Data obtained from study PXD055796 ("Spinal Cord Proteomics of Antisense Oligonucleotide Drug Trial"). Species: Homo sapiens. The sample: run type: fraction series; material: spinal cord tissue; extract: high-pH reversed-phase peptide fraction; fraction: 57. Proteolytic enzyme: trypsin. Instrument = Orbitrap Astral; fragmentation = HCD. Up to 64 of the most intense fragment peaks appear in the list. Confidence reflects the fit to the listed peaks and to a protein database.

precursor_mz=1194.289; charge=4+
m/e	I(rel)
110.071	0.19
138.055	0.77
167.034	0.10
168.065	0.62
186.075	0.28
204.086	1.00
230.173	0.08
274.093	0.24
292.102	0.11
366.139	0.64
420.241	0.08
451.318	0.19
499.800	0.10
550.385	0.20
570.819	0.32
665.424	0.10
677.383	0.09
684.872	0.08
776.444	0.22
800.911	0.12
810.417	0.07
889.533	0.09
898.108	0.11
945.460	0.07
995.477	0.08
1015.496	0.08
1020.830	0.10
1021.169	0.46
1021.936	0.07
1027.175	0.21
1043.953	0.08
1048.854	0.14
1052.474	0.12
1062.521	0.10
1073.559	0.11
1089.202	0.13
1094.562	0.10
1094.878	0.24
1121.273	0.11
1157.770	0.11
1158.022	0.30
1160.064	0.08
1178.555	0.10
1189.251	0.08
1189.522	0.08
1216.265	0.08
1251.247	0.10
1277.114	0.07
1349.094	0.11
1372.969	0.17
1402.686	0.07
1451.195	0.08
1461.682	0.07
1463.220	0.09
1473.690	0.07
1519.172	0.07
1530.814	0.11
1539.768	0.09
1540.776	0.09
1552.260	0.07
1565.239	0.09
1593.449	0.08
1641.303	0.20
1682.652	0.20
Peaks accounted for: 451.32 -> y(1), 550.39 -> y(2), 665.42 -> y(3), 1073.56 -> y(6), 420.24 -> b(1), 677.38 -> b(4), 776.44 -> b(5), 889.53 -> b(6), 570.82 -> b(8)++, 684.87 -> b(10)++, 800.91 -> b(12)-H2O++, 138.06 -> HexNAc fragment, 168.07 -> HexNAc-2H2O, 186.08 -> HexNAc-H2O, 204.09 -> HexNAc, 366.14 -> HexHexNAc, 1216.27 -> Y3+++, 1539.77 -> Y0++, 1641.30 -> Y1++, 110.07 -> immonium H
Putative IDs:
1. [TMTpro]-DGSIVIHNLDYSDNGTFTC[Carbamidomethyl]DVK[TMTpro] carrying about 1696 Da of N-glycan of unsettled composition (0.90)
Measured neutral mass: 4773.127 Da